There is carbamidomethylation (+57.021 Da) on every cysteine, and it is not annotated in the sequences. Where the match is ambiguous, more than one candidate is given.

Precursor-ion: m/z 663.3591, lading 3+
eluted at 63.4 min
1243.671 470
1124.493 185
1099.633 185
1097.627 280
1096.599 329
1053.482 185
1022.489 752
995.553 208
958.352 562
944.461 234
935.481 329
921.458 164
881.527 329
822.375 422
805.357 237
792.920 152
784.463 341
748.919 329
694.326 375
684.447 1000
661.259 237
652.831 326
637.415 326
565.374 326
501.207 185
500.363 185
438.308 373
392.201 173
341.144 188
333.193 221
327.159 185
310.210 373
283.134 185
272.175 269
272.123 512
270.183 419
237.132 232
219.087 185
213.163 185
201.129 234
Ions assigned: 333.193 [y2], 694.326 [y5], 822.375 [y6], 935.481 [y7], 1022.489 [y8], 652.831 [y11²⁺], 684.447 [b6], 805.357 [y6-NH3], 438.308 [KPVL internal]
Peptide matches:
#1 FVKPVLPGQSLQTEMWK [90%]
Modified residues: none
Molecular formula: C93H146N22O24S
Theoretical neutral mass: 1987.0601 Da
Mass error: -2.3 ppm
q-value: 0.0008
Organism: Oncorhynchus mykiss
Order not fixed by the main ion series: F1-L6, P7-Q9, T13-M15, W16-K17

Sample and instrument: Species of origin: Oncorhynchus mykiss. Sample conditions: material: posterior intestinal mucosa; treatment: Yersinia ruckeri biotype 1 (CSF007-82) bath exposure; time: 3 days post exposure; extract: FASP tryptic digest. Proteolytic enzyme: trypsin. Acquisition was done on TripleTOF 5600.